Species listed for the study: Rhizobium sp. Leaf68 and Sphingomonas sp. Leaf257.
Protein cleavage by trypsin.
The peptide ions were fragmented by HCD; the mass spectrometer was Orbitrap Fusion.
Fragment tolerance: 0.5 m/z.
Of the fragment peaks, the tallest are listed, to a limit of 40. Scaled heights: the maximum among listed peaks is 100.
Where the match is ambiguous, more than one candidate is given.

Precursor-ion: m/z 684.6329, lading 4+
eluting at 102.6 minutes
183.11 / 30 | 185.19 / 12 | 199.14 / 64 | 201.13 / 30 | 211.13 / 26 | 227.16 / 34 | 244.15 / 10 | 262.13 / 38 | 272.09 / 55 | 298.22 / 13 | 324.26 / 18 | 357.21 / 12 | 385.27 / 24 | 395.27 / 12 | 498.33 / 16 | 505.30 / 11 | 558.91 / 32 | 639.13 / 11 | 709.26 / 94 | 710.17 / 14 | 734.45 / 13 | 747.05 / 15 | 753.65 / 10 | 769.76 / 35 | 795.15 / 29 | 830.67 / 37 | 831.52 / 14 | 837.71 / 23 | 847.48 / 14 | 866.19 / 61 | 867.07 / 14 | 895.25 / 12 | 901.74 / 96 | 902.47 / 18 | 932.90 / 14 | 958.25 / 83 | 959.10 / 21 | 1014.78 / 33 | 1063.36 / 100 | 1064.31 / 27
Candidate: ILAEALPLLAAAGIRPEPAFTDKDSR (prob. 0.99)
Formula: C123H203N33O37
Calculated mass: 2734.5018 Da
Error: +0.3 ppm
Matched intensity: 61%
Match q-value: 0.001
Protein match: ATP phosphoribosyltransferase (hisG, A0A7Y7QXJ3)
Observed mass: 2734.502 Da
Annotation:
262.13: y2
505.30: y4
795.15: y14^2+
830.67: y15^2+
866.19: y16^2+
901.74: y17^2+
958.25: y18^2+
639.13: y18^3+
1014.78: y19^2+
1063.36: y20^2+
709.26: y20^3+
747.05: y21^3+
227.16: b2
298.22: b3
498.33: b5
244.15: y2-H2O
199.14: a2